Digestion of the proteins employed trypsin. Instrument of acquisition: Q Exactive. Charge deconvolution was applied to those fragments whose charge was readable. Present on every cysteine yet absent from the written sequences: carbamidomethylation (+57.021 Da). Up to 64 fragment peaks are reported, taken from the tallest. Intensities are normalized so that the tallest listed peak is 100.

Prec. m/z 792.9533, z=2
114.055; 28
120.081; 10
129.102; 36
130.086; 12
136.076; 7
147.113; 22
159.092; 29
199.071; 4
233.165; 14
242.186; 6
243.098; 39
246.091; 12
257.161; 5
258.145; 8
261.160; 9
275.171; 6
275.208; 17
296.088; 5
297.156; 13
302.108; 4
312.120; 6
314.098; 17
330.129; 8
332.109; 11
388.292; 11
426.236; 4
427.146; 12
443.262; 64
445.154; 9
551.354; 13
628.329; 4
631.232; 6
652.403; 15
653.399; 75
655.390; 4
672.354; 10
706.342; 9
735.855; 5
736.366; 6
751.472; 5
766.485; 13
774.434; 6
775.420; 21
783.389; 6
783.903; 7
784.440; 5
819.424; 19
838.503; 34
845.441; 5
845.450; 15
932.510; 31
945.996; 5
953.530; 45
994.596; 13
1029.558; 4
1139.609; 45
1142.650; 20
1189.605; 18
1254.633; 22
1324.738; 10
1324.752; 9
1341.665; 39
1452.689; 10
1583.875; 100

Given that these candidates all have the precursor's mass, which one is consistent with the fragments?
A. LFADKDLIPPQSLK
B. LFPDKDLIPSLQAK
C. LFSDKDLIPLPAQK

(C)
Matching the b and y ions to the spectrum gives 3 for A, 3 for B and 13 for C.

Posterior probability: 99%
What each peak is:
ion	m/z
imm(F)	120.081
y1-H2O	129.102
y1-NH3	130.086
y1	147.113
a2	233.165
y2-H2O	257.161
y2-NH3	258.145
b2	261.160
y2	275.171
PAQ internal	297.156
y4-NH3	426.236
y4	443.262
y6	653.399
b6	706.342
y7	766.485
parent-NH3++	784.440
b7	819.424
b8	932.510
y9	994.596
b9	1029.558
b10	1142.650
y12	1324.752